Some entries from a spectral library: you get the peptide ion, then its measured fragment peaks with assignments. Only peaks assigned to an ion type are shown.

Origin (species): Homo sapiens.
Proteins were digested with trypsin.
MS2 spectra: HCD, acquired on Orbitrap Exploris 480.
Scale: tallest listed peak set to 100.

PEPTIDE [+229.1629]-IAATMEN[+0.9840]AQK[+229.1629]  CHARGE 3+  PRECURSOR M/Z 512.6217
227.065 ... 7 internal EN[+0.9840]-18; 230.170 ... 56 whole tag; 245.078 ... 6 internal EN[+0.9840]; 261.090 ... 5 internal ME; 315.258 ... 5 a1;
343.254 ... 12 b1; 376.115 ... 6 internal MEN[+0.9840]; 376.275 ... 100 y1; 414.290 ... 24 b2; 485.328 ... 48 b3;
487.305 ... 27 y2-17; 504.336 ... 41 y2; 558.378 ... 10 a4; 568.365 ... 35 b4-18; 575.371 ... 16 y3;
586.377 ... 95 b4; 673.375 ... 5 y4-17; 690.397 ... 18 y4; 699.400 ... 10 b5-18; 717.419 ... 21 b5;
801.427 ... 10 y5-18; 819.442 ... 6 y5; 961.491 ... 12 b7
Assignment confidence: 0.99

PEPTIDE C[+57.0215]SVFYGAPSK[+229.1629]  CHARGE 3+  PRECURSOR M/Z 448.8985
120.081 ... 22 F immonium; 133.043 ... 23 a1; 136.076 ... 39 Y immonium; 230.059 ... 7 b2-18; 230.170 ... 66 whole tag;
248.069 ... 12 b2; 280.683 ... 24 y3^2; 329.128 ... 19 b3-18; 347.139 ... 14 b3; 368.160 ... 6 internal FYG;
376.275 ... 68 y1; 445.299 ... 7 y2-18; 463.308 ... 100 y2; 494.210 ... 6 b4; 560.361 ... 63 y3
Assignment confidence: 0.99

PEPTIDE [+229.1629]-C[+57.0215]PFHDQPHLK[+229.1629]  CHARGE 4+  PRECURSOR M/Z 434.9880
110.071 ... 100 H immonium; 120.081 ... 5 F immonium; 207.124 ... 11 internal PH-28; 230.170 ... 25 whole tag; 235.118 ... 8 internal PH;
244.093 ... 3 internal DQ; 251.152 ... 2 internal HL; 253.093 ... 11 internal HD; 313.713 ... 9 y3^2; 362.205 ... 7 a1;
368.542 ... 3 y7^3; 376.275 ... 51 y1; 381.153 ... 5 internal HDQ; 386.195 ... 8 b4^2; 390.200 ... 65 b1;
417.759 ... 5 y5-17^2; 443.707 ... 23 b5^2; 478.205 ... 3 internal HDQP; 483.781 ... 3 y6^2; 487.257 ... 4 b2;
489.359 ... 49 y2; 497.216 ... 2 internal PFHD; 499.227 ... 3 b6-17^2; 507.736 ... 26 b6^2; 552.311 ... 6 y7^2;
556.260 ... 3 b7^2; 606.325 ... 14 a3; 626.420 ... 11 y3; 634.322 ... 27 b3; 723.469 ... 17 y4;
771.386 ... 2 b4; 886.402 ... 5 b5; 1014.472 ... 2 b6; 1015.468 ... 2 b6 isotope
Assignment confidence: 0.99

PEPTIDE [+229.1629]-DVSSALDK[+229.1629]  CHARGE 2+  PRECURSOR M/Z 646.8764
230.170 ... 100 whole tag; 345.197 ... 56 b1; 376.275 ... 81 y1; 416.271 ... 16 a2; 444.266 ... 22 b2;
491.300 ... 15 y2; 531.297 ... 17 b3; 600.314 ... 6 b4-18; 604.393 ... 9 y3; 618.332 ... 25 b4;
637.872 ... 8 precursor-18^2; 661.371 ... 7 a5; 671.348 ... 7 b5-18; 675.429 ... 13 y4; 689.367 ... 27 b5;
762.446 ... 10 y5; 802.445 ... 23 b6; 849.487 ... 29 y6; 917.471 ... 52 b7; 948.562 ... 22 y7
Assignment confidence: 0.99